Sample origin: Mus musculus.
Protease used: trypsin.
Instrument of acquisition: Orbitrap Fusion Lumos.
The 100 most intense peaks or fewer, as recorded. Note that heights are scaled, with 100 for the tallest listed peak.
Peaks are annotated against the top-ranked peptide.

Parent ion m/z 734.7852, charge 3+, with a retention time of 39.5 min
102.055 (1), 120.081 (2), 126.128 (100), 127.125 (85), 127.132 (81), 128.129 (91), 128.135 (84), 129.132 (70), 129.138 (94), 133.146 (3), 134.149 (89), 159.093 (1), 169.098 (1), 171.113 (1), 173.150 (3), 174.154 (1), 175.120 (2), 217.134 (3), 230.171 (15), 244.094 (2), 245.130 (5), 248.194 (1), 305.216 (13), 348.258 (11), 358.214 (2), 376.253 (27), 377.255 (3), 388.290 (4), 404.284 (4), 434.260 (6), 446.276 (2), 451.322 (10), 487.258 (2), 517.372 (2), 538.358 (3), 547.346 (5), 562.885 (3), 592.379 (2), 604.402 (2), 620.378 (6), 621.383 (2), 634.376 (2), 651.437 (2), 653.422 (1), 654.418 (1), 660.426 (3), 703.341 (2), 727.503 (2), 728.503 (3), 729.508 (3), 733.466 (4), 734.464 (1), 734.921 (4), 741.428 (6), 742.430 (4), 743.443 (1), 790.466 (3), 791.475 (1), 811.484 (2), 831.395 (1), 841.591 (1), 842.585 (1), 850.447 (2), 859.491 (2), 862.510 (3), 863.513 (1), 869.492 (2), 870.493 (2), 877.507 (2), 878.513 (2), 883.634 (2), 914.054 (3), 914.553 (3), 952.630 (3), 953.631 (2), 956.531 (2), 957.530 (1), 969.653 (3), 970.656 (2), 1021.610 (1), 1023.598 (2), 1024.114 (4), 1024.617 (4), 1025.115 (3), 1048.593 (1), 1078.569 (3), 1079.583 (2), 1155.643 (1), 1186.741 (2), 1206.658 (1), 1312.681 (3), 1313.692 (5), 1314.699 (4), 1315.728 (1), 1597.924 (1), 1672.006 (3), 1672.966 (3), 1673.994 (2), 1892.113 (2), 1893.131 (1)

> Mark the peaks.
y1+ +K[+304.2071] = 451.322 | y2+ +K[+304.2071] = 883.634 | y4++ +QL = 562.885 | y10++ = 914.054 | b1+ +[+304.2071]-A = 376.253 | b3+ +PF = 620.378 | b5+ +LE = 862.510 | b7+ +TD = 1078.569 | b8+ +Q = 1206.658 | a1+ = 348.258 | a3+ = 592.379 | internal-PFL = 358.214 | internal-PFLE = 487.258 | imm E = 102.055 | imm F = 120.081 | tag ion = 305.216 | reporter ion = 126.128 | reporter ion = 127.125 | reporter ion = 127.132 | reporter ion = 128.129 | reporter ion = 128.135 | reporter ion = 129.132 | reporter ion = 129.138 | reporter ion = 133.146 | reporter ion = 134.149 | b1+ isotope = 377.255 | b3+ isotope = 621.383 | b5+ isotope = 863.513 | y10++ isotope = 914.553

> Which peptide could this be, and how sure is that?
* [+304.2071]-APFLETDQLK[+304.2071]K[+304.2071] | 99%

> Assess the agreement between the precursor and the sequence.
Compared with the calculated m/z (734.7820), the error amounts to +4.4 ppm.

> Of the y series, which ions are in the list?
y1, y2, y4 and y10.

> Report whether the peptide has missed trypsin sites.
1, after K10.

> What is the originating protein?
CD166 antigen (Alcam, Q61490), residues 143 to 153.